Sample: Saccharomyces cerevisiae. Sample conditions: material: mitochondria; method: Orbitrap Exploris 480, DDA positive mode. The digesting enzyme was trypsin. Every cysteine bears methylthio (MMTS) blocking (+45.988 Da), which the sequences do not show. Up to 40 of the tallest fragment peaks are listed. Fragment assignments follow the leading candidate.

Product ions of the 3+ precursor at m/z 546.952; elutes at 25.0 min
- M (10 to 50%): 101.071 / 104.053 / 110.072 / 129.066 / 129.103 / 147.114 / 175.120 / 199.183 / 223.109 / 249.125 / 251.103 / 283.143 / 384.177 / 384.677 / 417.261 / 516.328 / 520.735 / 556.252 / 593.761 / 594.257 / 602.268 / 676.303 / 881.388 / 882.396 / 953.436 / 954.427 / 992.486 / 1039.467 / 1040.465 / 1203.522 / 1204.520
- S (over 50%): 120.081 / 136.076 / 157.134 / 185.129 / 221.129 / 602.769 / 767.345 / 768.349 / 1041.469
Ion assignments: 175.120 is y1 +R | 417.261 is y4 +GGK | 516.328 is y5 +V | 129.066 is b2 +GA | 992.486 is b10 | 101.071 is a2 | 104.053 is immonium M | 110.072 is immonium H
Possible peptides:
1. GAAGIHLEDQMVGGKR	90%
Mods: none; Formula: C68H115N23O22S; Theoretical neutral mass: 1637.8308 Da; Backbone bonds with an ion: 5 of 15; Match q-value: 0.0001; Source protein: Mitochondrial 2-methylisocitrate lyase ICL2 (ICL2, Q12031); Protein positions: 222-237; Species: Saccharomyces cerevisiae; Precursor neutral mass: 1637.834 Da
Further peaks fit a co-eluting peptide: LATFYSANPNHEDR (3+, m/z 545.59): 185.129 is b2 | 556.252 is y4 | 767.345 is y6 | 881.388 is y7 | 1039.467 is y9